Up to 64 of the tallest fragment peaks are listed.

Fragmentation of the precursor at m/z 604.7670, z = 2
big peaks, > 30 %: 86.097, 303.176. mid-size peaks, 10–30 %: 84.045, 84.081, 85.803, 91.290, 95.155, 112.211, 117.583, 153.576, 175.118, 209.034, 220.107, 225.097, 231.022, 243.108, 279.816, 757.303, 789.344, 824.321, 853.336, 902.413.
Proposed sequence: QNLSNM[Oxidation]SDQR, probable
Modified residues: oxidation on M6
Calculated monoisotopic mass: 1207.5251 Da
Precursor mass error: -4.7 ppm
Intensity explained: 51%
Observed mass: 1207.519 Da
Stretches of unproven order: Q1-N2, S4-D8
Labelled peaks: 84.045 [imm. Q-NH3], 86.097 [imm. L/I], 175.118 [y1], 225.097 [b2-H2O], 243.108 [b2], 303.176 [y2], 789.344 [y7-CH4SO], 853.336 [y7]

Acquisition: Taxon: Nitrospira moscoviensis. Sample details: run type: fraction series; strain: M-1; genome: NZ_CP011801.1; material: cells; medium: NOB mineral salts medium with nitrite; setting: membrane bioreactor, steady state; extract: soluble protein fraction, high pH reversed-phase fractionated; fraction: high pH fraction 2. Enzymatic digestion was performed using trypsin. The data come from Q Exactive.